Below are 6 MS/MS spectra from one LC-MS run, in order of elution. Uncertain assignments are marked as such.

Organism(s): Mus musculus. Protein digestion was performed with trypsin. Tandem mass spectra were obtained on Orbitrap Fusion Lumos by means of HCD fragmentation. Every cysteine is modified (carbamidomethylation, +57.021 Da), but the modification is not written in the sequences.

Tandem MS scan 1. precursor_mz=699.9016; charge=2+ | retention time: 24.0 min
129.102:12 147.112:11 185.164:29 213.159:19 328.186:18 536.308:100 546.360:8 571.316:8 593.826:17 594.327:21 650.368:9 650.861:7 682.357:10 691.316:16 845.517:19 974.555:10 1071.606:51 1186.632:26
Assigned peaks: 147.112 y1 +K, 546.360 y5, 845.517 y7 +GK[GG], 974.555 y8 +E, 1071.606 y9 +P, 536.308 y9^2+, 1186.632 y10 +D, 593.826 y10^2+, 650.368 y11^2+ +L, 213.159 b2 +VL, 328.186 b3 +D, 129.102 y1-H2O, 185.164 a2, 594.327 y10^2+ isotope
Peptide matches: {"VLDPEGK[GG]GTIKK": "95%"}
Modified residues: a diglycine remnant of ubiquitin on K7; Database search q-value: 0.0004; Observed mass: 1397.789 Da

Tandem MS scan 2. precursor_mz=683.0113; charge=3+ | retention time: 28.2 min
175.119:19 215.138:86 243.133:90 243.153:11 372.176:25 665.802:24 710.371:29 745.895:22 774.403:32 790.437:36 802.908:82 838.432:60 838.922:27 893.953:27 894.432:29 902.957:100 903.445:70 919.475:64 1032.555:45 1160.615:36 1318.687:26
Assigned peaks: 175.119 y1 +R, 790.437 y5, 919.475 y6 +E, 1032.555 y7 +I, 1160.615 y8 +Q, 1318.687 y10 +SA, 710.371 y11^2+ +T, 745.895 y12^2+ +A, 774.403 y13^2+ +G, 802.908 y14^2+ +G, 838.432 y15^2+ +A, 902.957 y16^2+ +E, 243.133 b2 +LE, 372.176 b3 +E, 893.953 y16-H2O^2+, 894.432 y16-NH3^2+, 215.138 a2
Peptide matches: {"LEEAGGATSAQIEMNK[GG]KR": "60%", "LEEAGGATSAQIEMNKK[GG]R": "35%"}
These differ only in where the modification sits.
Observed mass: 2046.012 Da

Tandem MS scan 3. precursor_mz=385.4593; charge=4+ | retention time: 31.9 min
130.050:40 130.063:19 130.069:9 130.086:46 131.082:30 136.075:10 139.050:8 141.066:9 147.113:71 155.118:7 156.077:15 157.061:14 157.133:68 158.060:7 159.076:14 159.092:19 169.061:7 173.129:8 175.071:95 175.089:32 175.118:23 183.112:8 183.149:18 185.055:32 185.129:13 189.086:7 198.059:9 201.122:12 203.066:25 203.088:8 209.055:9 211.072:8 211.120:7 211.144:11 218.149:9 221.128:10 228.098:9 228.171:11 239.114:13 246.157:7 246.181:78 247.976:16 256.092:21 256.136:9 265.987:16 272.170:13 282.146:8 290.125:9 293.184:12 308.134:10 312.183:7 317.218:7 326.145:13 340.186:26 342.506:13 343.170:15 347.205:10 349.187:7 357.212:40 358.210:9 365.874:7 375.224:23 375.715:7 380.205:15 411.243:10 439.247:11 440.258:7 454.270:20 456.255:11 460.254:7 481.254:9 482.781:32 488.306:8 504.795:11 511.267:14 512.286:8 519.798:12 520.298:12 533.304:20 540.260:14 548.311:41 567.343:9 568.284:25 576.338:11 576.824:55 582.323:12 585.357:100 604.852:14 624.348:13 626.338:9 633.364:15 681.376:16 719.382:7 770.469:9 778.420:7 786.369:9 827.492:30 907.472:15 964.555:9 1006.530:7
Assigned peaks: 147.113 y1 +K, 246.181 y2 +V, 375.224 y3 +E, 488.306 y4 +I, 585.357 y5 +P, 293.184 y5^2+, 827.492 y6 +K[GG], 964.555 y7 +H, 482.781 y7^2+, 533.304 y8^2+ +T, 576.824 y9^2+ +S, 633.364 y10^2+ +L, 203.066 b2 +DS, 130.086 y1-NH3, 228.171 y2-H2O, 357.212 y3-H2O, 567.343 y5-H2O, 185.055 b2-H2O, 256.092 b3-H2O, 175.071 a2, 131.082 internal-SA-CO, 141.066 internal-SA-H2O, 157.133 internal-AL-CO, 159.076 internal-SA, 173.129 internal-LS-CO, 183.112 internal-LS-H2O, 183.149 internal-PI-CO, 185.129 internal-AL, 189.086 internal-ST, 201.122 internal-LS, 211.120 internal-TH-CO, 211.144 internal-PI, 239.114 internal-TH, 308.134 internal-STH-H2O, 326.145 internal-STH, 340.186 internal-PIE, 380.205 internal-HK[GG], 481.254 internal-THK[GG], 568.284 internal-STHK[GG], 582.323 internal-K[GG]PIE
Peptide matches: {"DSALSTHK[GG]PIEVK": "99%"}
Modified residues: a diglycine remnant of ubiquitin on K8; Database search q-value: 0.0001; Observed mass: 1537.808 Da

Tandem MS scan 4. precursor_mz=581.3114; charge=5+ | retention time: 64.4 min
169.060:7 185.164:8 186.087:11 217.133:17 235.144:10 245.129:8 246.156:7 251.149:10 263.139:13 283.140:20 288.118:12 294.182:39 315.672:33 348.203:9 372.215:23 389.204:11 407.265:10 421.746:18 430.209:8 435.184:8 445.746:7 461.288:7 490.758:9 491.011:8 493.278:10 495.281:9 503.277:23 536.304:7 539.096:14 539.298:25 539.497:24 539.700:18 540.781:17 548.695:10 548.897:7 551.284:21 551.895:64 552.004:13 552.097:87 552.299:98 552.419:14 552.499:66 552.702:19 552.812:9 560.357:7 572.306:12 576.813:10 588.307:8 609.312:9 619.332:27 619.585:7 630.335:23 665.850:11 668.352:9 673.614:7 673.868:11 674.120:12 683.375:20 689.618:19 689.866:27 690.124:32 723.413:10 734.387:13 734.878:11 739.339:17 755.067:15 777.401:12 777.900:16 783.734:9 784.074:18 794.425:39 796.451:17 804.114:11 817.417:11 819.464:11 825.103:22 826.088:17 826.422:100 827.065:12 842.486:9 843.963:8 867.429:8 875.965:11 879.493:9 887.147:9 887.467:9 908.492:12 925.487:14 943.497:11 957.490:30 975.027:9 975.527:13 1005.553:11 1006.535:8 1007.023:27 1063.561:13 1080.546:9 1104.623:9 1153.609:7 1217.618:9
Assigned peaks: 294.182 y2 +FK, 407.265 y3 +L, 536.304 y4 +E, 683.375 y5 +F, 796.451 y6 +L, 943.497 y7 +M[Oxidation], 1080.546 y8 +H, 540.781 y8^2+, 1217.618 y9 +H, 609.312 y9^2+, 665.850 y10^2+ +L, 734.387 y11^2+ +H, 777.900 y12^2+ +S, 826.422 y13^2+ +P, 551.284 y13^3+, 875.965 y14^2+ +V, 957.490 y15^2+ +Y, 1007.023 y16^2+ +V, 1063.561 y17^2+ +I, 755.067 y18^3+ +H, 825.103 y20^3+ +PI, 551.895 y23^5+ +PGQ, 245.129 b2 +FP, 430.209 b4 +GQ, 777.401 b7 +PIH, 389.204 b7^2+, 445.746 b8^2+ +I, 495.281 b9^2+ +V, 576.813 b10^2+ +Y, 879.493 y7-CH4SO, 925.487 y7-H2O, 1153.609 y9-CH4SO, 794.425 y13-CH4SO^2+, 817.417 y13-H2O^2+, 843.963 y14-CH4SO^2+, 867.429 y14-NH3^2+, 975.027 y16-CH4SO^2+, 217.133 a2, 283.140 internal-PGQ, 348.203 internal-PIH, 461.288 internal-PIHI, 493.278 internal-PGQPI, 560.357 internal-PIHIV, 630.335 internal-PGQPIH, 723.413 internal-PIHIVY, 552.097 y23^5+ isotope, 552.299 y23^5+ 2nd isotope, 552.499 y23^5+ 3rd isotope, 975.527 y16-CH4SO^2+ isotope
Peptide matches: {"FPGQPIHIVYVPSHLHHM[Oxidation]LFELFK": "99%"}
Modified residues: oxidation on M18; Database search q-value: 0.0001; Observed mass: 2901.521 Da

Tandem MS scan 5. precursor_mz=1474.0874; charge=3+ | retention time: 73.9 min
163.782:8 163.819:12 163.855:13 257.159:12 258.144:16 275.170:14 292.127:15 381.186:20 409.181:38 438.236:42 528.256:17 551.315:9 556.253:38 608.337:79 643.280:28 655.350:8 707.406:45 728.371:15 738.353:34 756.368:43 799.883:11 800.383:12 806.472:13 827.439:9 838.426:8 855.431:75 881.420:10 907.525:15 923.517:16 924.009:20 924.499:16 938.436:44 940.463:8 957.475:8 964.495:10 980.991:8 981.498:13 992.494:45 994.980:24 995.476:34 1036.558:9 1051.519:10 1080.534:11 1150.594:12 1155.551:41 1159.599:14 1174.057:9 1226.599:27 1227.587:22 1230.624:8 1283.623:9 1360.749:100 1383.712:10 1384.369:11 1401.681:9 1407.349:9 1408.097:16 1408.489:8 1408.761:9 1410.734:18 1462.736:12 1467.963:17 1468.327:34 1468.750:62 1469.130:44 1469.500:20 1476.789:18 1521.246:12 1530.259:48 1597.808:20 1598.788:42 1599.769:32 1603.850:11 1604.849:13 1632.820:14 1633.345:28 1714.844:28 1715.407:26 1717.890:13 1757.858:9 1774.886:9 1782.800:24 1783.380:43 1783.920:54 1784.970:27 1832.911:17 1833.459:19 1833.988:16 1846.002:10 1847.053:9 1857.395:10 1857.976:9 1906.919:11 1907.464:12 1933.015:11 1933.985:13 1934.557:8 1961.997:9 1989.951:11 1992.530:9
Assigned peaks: 275.170 y2 +QK, 438.236 y3 +Y, 551.315 y4 +L, 608.337 y5 +G, 707.406 y6 +V, 806.472 y7 +V, 907.525 y8 +T, 1036.558 y9 +E, 1150.594 y10 +N, 1360.749 y12 +PL, 1603.850 y14 +KD, 1717.890 y15 +N, 1846.002 y16 +K, 923.517 y16^2+, 1832.911 y32^2+, 1933.015 y34^2+ +SL, 409.181 b4, 556.253 b5 +F, 643.280 b6 +S, 756.368 b7 +L, 1174.057 b21^2+, 1230.624 b22^2+ +L, 1857.395 b33^2+, 1906.919 b34^2+ +V, 257.159 y2-H2O, 258.144 y2-NH3, 738.353 b7-H2O, 1757.858 b16-H2O, 381.186 a4, 528.256 a5, 728.371 a7, 292.127 internal-YAG, 1604.849 y14 isotope
Peptide matches: {"AEAHFSLIHYAGTVDYNITGWLDKNKDPLNETVVGLYQK": "98%"}
Modified residues: none; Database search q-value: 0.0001; Observed mass: 4419.240 Da

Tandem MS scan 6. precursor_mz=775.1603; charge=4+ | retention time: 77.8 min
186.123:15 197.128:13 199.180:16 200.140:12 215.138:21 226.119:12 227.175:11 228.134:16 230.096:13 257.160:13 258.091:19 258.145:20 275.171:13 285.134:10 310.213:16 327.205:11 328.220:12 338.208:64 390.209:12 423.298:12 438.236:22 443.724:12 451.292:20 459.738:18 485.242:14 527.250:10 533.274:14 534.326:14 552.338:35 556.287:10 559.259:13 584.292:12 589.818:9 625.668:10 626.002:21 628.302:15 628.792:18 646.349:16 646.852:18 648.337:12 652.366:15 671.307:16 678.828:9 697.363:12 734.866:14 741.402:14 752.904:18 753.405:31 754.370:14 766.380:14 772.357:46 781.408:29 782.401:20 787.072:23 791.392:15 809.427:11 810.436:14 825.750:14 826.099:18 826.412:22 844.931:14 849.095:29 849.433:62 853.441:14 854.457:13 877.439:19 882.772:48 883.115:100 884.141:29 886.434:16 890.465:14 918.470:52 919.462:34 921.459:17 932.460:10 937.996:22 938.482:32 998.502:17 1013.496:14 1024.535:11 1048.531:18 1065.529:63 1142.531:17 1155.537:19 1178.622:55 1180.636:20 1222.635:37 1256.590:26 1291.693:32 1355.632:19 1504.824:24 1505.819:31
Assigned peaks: 782.401 y6, 919.462 y7 +H, 646.852 y10^2+ +ILF, 1505.819 y13 +GGV, 753.405 y13^2+, 938.482 y16^2+ +PCI, 626.002 y16^3+, 825.750 y21^3+, 883.115 y23^3+ +TA, 338.208 b3 +[Gln->pyro-Glu]-QLL, 451.292 b4 +L, 552.338 b5 +T, 853.441 b8 +ADD, 1222.635 b11 +RVN, 849.433 b23^3+, 258.145 y2-H2O, 534.326 b5-H2O, 844.931 b16-H2O^2+, 197.128 a2, 310.213 a3, 423.298 a4, 228.134 internal-IGG, 327.205 internal-IGGV, 584.292 internal-PCIGGV
Peptide matches: {"[Gln->pyro-Glu]-QLLLTADDRVNPCIGGVILFHETLYEK": "90%"}
Modified residues: cyclisation to pyroglutamate on the N-terminus; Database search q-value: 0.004; Observed mass: 3096.612 Da